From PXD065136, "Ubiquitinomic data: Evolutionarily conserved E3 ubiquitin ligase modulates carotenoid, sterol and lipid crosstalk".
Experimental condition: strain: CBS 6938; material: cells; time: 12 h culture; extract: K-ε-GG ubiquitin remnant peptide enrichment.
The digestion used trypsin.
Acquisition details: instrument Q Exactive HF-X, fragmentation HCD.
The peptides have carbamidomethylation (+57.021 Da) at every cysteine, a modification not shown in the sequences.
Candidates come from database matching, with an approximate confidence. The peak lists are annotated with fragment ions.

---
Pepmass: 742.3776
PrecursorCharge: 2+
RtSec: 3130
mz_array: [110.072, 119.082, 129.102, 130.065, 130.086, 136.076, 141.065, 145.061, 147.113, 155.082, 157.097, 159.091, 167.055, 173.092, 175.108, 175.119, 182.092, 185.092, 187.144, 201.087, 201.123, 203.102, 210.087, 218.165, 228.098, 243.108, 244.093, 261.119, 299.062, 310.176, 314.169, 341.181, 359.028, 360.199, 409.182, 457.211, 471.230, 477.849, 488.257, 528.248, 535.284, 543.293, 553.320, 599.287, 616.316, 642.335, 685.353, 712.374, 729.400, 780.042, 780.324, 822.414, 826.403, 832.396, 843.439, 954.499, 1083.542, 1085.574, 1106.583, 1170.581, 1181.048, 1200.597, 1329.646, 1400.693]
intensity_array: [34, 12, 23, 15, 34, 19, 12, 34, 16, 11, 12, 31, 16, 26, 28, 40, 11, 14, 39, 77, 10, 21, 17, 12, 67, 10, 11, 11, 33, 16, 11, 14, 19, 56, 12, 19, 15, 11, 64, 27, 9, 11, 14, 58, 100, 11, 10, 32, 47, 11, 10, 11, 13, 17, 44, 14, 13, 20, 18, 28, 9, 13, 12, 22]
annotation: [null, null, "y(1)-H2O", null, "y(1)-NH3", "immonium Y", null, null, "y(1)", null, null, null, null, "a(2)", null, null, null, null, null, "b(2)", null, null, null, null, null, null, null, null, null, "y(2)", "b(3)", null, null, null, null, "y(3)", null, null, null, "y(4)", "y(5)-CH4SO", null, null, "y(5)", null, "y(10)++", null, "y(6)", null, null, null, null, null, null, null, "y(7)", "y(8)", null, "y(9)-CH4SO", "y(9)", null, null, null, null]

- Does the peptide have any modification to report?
  Yes, this peptide carries a diglycine remnant of ubiquitin on K6 and oxidation on M10.

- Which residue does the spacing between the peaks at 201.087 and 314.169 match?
  Observed difference: 113.082. Matching residue: leucine or isoleucine (L/I). Residue mass: 113.084.

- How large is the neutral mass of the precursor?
  From (m/z − 1.00728) × 2 we get 1482.741 Da.

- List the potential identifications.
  {"AELSEK(+114.04)LAAM(+15.99)YK": "near certain"}

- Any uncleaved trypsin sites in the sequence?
  No.

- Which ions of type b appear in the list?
  b2 and b3.

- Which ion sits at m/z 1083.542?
  m/z 1083.542 = y(8); the last 8 residues (EKLAAMYK), charge 1+.